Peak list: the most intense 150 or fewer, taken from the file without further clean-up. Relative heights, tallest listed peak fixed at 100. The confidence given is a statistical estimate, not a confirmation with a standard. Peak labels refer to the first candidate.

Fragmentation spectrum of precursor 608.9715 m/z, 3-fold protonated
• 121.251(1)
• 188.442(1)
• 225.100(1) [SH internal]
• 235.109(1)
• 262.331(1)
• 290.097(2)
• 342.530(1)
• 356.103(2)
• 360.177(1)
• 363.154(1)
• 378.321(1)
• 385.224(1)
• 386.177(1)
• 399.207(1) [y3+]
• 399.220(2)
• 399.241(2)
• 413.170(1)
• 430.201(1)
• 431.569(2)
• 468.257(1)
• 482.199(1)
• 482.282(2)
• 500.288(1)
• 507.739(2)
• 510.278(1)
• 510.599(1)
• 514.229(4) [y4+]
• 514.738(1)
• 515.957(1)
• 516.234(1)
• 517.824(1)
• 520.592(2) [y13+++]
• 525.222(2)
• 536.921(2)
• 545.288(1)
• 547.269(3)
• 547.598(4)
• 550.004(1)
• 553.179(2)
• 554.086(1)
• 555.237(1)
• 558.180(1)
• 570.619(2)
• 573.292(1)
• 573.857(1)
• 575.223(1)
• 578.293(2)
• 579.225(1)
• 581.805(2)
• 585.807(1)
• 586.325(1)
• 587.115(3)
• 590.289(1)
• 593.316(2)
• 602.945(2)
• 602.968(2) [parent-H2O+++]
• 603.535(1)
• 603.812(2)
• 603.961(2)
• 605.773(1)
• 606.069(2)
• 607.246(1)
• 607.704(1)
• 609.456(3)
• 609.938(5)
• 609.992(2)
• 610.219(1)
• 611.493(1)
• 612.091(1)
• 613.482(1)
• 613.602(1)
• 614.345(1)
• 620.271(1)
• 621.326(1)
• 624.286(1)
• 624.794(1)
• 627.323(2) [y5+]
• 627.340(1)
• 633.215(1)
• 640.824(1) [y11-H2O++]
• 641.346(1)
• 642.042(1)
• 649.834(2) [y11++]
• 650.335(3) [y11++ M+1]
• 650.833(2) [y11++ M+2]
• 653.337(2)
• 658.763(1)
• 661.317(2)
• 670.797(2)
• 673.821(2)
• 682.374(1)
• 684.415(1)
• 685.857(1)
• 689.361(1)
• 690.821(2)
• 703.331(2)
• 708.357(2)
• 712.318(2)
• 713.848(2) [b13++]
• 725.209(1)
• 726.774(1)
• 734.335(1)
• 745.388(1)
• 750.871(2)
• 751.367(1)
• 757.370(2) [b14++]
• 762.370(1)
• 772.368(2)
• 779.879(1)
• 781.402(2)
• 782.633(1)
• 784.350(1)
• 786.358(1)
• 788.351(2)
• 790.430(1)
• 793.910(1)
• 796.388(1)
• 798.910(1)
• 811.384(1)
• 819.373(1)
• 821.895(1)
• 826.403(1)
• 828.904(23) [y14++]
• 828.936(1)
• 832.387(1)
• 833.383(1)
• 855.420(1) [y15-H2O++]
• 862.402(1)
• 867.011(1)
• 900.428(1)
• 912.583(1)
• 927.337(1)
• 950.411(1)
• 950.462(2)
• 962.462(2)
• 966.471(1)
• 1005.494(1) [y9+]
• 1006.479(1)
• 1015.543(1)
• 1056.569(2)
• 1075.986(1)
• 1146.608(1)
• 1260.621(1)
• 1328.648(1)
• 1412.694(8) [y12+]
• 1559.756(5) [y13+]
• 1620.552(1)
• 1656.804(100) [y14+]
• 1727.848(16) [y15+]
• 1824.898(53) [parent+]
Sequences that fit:
- PAPFNHRPGSHLDSHR | secure
Elemental formula: C79H117N29O22
Calculated mass: 1823.8928 Da
Precursor mass error: -0.1 ppm
Intensity explained: 60%
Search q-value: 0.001
Neutral mass: 1823.893 Da
Peptide ends: one end was not made by the enzyme
Order taken from the database: H6-R7, P8-H11, H15-R16

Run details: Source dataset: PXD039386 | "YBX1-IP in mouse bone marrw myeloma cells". Taxon: Mus musculus. Experimental condition: material: bone marrow myeloma cells; treatment: immunoprecipitation with anti-YBX1 antibody; extract: YBX1 immunoprecipitate, in-gel trypsin digest. Digestion enzyme: trypsin. The instrument was Q Exactive HF, and the fragmentation method was CID.